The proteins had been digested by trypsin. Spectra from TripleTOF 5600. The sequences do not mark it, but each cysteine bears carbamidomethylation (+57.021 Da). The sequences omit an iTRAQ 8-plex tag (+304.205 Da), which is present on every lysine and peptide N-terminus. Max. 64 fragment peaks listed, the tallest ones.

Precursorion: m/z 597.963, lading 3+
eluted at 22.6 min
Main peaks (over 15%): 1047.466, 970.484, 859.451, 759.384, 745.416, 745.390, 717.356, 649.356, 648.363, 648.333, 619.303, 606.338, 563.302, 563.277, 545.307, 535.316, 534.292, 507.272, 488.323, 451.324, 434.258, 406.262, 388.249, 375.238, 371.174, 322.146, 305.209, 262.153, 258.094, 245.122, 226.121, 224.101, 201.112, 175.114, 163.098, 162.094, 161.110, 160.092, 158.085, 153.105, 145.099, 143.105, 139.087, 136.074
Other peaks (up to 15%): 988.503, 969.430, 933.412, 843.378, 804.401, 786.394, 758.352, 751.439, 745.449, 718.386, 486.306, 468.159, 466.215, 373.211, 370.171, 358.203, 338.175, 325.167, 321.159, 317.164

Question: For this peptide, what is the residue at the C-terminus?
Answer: Arginine [R].

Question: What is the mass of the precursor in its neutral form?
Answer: 1790.867 Da; that is (m/z − 1.00728) times 3.

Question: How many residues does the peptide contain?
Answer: 13 amino acid residues.

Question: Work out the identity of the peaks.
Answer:
262.153  y2 +SR
375.238  y3 +I
488.323  y4 +L
373.211  y6++ +PC
859.451  y7 +N
988.503  y8 +E
434.258  b1 +E
563.302  b2 +E
970.484  y8-H2O
786.394  b5-H2O
406.262  a1
371.174  internal-PCL

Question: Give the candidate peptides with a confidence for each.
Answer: EEPGSENPCLISR
ID confidence: firm, 99%
Next best: none close

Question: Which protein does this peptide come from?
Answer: E3 ubiquitin-protein ligase (UBR1, M3VYG9), residues 342 to 354.

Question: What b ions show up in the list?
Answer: b1 and b2.